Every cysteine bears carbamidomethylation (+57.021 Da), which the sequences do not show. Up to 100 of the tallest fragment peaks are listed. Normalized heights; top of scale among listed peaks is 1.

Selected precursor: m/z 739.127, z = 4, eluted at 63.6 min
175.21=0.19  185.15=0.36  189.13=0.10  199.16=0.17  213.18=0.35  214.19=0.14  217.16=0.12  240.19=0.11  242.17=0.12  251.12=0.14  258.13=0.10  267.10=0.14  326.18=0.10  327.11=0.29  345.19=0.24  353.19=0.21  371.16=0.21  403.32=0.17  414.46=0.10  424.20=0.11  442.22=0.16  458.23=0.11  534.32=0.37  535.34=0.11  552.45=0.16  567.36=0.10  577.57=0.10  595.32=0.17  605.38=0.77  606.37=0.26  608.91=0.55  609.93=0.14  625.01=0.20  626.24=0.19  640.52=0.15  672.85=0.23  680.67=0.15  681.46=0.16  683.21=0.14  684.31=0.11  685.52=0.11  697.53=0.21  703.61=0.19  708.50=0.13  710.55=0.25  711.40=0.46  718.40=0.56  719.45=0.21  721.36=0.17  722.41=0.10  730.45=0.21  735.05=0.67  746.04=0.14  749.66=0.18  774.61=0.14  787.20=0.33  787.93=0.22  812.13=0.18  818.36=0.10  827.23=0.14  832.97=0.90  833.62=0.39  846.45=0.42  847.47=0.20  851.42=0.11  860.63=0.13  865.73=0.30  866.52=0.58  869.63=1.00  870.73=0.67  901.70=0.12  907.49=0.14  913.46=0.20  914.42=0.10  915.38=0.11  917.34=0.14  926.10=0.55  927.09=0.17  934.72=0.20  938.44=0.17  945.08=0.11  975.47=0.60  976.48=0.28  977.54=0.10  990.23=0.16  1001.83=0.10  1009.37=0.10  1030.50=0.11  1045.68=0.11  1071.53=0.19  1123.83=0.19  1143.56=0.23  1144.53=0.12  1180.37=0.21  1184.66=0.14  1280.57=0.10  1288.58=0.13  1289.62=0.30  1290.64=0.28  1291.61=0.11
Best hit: DTQIHLDDALRSQEDLKEQLAMVER
Assignment confidence: 0.45
Alternative assignments: DTQLHLDDALRSQEDLKEQLAMVER, probability 0.45
Leucine and isoleucine cannot be told apart here.
Observed mass: 2952.479 Da
Peak annotations for the leading candidate:
175.21 y(1)
189.13 a(2)
217.16 b(2)
327.11 b(3)-H2O
345.19 b(3)
403.32 y(3)
458.23 b(4)
534.32 y(4)
535.34 y(4) 13C
552.45 y(9)^2
567.36 a(5)
595.32 b(5)
605.38 y(5)
606.37 y(5) 13C
608.91 y(10)^2
711.40 y(18)^3
718.40 y(6)
719.45 y(6) 13C
735.05 precursor-H2O^4
787.20 y(20)^3
812.13 b(14)^2
832.97 y(21)^3
846.45 y(7)
847.47 y(7) 13C
869.63 b(15)^2
926.10 b(16)^2
938.44 b(8)
975.47 y(8)
976.48 y(8) 13C
990.23 b(17)^2
1123.83 y(19)^2
1180.37 y(20)^2

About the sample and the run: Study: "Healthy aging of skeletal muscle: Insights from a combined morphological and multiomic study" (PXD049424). This sample is of Homo sapiens origin. Experimental condition: material: skeletal muscle biopsy; clinical group: healthy (no neuromuscular disorder); extract: whole tissue protein lysate, tryptic digest. Proteins were proteolysed with trypsin. Instrument = Orbitrap Fusion Lumos; fragmentation = HCD. MS2 resolution: low (0.5 m/z tolerance).